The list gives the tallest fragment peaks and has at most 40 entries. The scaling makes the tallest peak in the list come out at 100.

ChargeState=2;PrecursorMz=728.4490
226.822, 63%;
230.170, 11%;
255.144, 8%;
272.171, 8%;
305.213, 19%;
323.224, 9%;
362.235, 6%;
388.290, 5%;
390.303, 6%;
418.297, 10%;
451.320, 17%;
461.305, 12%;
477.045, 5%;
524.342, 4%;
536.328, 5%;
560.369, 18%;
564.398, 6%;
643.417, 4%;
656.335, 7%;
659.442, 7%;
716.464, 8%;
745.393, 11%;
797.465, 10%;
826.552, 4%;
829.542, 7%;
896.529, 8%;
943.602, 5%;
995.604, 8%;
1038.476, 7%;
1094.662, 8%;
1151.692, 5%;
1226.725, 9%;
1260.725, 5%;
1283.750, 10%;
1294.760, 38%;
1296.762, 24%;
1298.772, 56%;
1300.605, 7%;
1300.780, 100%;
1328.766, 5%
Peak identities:
255.144 → y2-NH3
272.171 → y2
305.213 → tag ion
362.235 → b1
461.305 → b2
560.369 → b3
659.442 → b4
716.464 → b5
797.465 → y7
829.542 → b6
896.529 → y8
943.602 → b7
995.604 → y9
1094.662 → y10
Ranked matches:
* (+304.21)-GVVVGLNQIPR: 99%
Modified residues: a TMTpro tag on the N-terminus; Molecular formula: C59[13C]7H115N17[15N]2O17; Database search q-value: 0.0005; Neutral mass: 1454.883 Da; Residues the ladder does not order: Q8-I9, P10-R11

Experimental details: Enzyme used for proteolysis: trypsin. Recorded on Orbitrap Fusion Lumos.